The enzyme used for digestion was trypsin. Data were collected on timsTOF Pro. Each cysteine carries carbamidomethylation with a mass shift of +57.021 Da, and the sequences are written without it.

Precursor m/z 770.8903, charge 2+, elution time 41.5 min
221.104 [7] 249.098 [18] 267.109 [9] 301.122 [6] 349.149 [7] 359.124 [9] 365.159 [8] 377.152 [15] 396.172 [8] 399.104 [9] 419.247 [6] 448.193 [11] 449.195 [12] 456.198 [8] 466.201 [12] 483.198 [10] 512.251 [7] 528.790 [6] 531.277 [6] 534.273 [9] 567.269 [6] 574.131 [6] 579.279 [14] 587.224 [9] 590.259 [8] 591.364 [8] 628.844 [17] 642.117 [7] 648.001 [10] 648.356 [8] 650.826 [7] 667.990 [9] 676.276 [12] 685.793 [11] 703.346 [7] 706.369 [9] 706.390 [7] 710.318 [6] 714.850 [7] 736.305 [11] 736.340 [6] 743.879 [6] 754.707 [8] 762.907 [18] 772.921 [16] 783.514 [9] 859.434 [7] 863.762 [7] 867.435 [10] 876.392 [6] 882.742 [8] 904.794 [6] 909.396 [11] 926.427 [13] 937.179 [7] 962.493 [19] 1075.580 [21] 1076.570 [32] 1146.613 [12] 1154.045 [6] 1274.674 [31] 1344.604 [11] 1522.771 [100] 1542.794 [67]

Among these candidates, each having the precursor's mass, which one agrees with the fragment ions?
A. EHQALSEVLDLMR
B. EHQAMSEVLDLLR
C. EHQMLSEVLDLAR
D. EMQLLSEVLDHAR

A

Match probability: 99%
Peak annotations:
- y3, 419.247
- y4, 534.273
- y8, 962.493
- y9, 1075.580
- y10, 1146.613
- y11, 1274.674
- y12^2, 706.369
- b2, 267.109
- b4, 466.201
- b5, 579.279
- y11-18^2, 628.844
- b2-18, 249.098
- b3-18, 377.152
- b4-18, 448.193